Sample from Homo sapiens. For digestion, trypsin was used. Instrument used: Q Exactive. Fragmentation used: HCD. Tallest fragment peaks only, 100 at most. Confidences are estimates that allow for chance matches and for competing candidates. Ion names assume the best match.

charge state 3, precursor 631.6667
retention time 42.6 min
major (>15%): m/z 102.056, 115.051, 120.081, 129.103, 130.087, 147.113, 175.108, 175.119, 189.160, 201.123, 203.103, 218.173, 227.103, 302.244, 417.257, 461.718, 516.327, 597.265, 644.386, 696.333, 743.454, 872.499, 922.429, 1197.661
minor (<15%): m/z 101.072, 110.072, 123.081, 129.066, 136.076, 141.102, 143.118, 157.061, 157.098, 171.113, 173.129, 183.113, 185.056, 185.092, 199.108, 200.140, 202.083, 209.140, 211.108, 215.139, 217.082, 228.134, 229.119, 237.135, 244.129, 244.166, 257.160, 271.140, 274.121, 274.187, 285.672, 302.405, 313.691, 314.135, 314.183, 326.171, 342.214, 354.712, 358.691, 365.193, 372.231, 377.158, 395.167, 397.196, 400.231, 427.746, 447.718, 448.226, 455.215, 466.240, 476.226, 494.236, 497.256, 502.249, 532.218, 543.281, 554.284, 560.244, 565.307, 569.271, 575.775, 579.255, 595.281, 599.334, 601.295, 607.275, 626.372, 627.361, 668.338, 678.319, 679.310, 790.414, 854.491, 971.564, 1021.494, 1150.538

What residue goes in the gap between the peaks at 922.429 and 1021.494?
A residue mass of 99.068, that of valine (V), matches the observed gap of 99.065.

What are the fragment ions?
- 644.386: y4
- 696.333: b6
- 743.454: y5
- 516.327: y3
- 175.119: y1
- 872.499: y6
- 417.257: y2
- 175.108: a2
- 102.056: immonium E
- 597.265: b5
- 922.429: b8
- 201.123: int(EV-CO)
- 203.103: b2
- 227.103: int(PE)
- 461.718: b8^2
- 1197.661: y9
- 627.361: y4-NH3
- 110.072: immonium H
- 101.072: immonium Q
- 229.119: int(EV)
- 494.236: int(EQHV)
- 1021.494: b9
- 314.183: y4-NH3^2
- 1150.538: b10
- 211.108: int(EV-H2O)
- 185.092: b2-H2O
- 668.338: a6
- 365.193: int(QHV)
- 678.319: b6-H2O
- 237.135: int(HV)
- 971.564: y7
- 569.271: a5
- 228.134: int(VQ)
- 626.372: y4-H2O
- 372.231: y5^2
- 395.167: int(EQH)
- 326.171: int(VPE)
- 342.214: int(VK[+114.0429])
- 199.108: int(PE-CO)
- 455.215: int(PEVE)
- 400.231: y2-NH3
- 314.135: b3-H2O
- 427.746: y6-H2O^2
- 599.334: y9^2
- 377.158: int(EQH-H2O)
- 554.284: int(PEVEV)
- 854.491: y6-H2O
- 575.775: b10^2
- 209.140: int(HV-CO)
- 502.249: b9-H2O^2
- 200.140: int(VQ-CO)
- 679.310: b6-NH3
- 579.255: b5-H2O
- 397.196: b7^2

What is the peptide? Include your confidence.
TTEQHVPEVEVQVK[+114.0429]R
Confidence: 99%

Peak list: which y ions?
y1, y2, y3, y4, y5, y6, y7 and y9.

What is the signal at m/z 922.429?
At m/z 922.429 the ion is b8, which denotes the first 8 residues (TTEQHVPE), charge 1+.

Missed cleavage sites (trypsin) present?
Missed sites: 0.

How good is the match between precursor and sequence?
The computed m/z is 631.6657; the error is therefore +1.6 ppm.